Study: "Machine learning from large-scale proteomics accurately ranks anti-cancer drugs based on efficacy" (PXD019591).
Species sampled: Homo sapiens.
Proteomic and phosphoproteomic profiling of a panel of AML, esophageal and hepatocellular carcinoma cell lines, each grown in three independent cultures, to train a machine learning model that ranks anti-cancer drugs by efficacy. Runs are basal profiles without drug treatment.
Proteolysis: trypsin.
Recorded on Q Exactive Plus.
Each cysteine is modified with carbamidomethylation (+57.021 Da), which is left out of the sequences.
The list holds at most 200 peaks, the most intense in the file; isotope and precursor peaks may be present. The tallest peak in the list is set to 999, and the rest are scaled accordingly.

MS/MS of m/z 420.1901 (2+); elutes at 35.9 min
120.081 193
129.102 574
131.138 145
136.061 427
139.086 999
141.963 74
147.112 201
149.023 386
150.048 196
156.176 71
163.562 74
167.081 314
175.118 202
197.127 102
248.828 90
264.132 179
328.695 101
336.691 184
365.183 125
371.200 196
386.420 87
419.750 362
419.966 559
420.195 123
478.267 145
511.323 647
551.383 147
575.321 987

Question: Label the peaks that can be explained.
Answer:
- y1-H2O, 129.102
- y1, 147.112
- b2-H3PO4, 167.081
- b3-H3PO4, 264.132
- y6++, 336.691
- y3, 365.183
- p-H3PO4++, 371.200
- y4, 478.267
- y5-CH4SO, 511.323
- y5, 575.321

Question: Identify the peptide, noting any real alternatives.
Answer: S[Phospho]PPLM[Oxidation]AK
How sure: 0.99

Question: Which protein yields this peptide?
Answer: DENN domain-containing protein 4C (DENND4C, Q5VZ89), residues 741 to 747.

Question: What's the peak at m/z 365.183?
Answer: Ion y3 is the peak at m/z 365.183: the last 3 residues (MAK), charge 1+.